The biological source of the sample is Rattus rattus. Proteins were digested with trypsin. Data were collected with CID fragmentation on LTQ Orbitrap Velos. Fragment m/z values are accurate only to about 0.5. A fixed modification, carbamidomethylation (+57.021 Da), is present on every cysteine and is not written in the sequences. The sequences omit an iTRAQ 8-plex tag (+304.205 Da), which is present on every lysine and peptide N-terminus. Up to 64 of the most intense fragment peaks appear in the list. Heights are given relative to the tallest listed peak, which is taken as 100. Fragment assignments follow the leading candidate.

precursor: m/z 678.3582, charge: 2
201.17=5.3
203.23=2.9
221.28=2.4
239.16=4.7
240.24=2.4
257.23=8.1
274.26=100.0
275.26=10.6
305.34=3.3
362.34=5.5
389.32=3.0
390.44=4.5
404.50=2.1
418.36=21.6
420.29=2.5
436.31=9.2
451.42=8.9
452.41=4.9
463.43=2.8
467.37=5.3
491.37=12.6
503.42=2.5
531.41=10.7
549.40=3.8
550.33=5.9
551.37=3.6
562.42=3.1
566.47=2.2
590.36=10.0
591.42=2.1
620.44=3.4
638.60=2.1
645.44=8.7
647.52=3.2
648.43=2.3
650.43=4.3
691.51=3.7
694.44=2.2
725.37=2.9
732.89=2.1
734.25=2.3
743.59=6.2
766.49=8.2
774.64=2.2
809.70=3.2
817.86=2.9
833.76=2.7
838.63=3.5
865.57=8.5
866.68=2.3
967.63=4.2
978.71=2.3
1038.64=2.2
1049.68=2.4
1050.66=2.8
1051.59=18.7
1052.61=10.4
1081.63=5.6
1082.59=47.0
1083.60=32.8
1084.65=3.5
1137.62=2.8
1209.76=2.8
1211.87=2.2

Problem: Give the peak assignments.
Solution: {"274.26": "y2 +VR", "389.32": "y3 +D", "766.49": "y6 +TFE", "865.57": "y7 +V", "362.34": "b1 +G", "491.37": "b2 +E", "590.36": "b3 +V", "691.51": "b4 +T", "838.63": "b5 +F", "967.63": "b6 +E", "1082.59": "b7 +D", "257.23": "y2-NH3", "463.43": "a2", "562.42": "a3", "591.42": "b3 isotope", "866.68": "y7 isotope", "1083.60": "b7 isotope"}

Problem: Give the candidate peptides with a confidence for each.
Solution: GEVTFEDVR, probability 0.99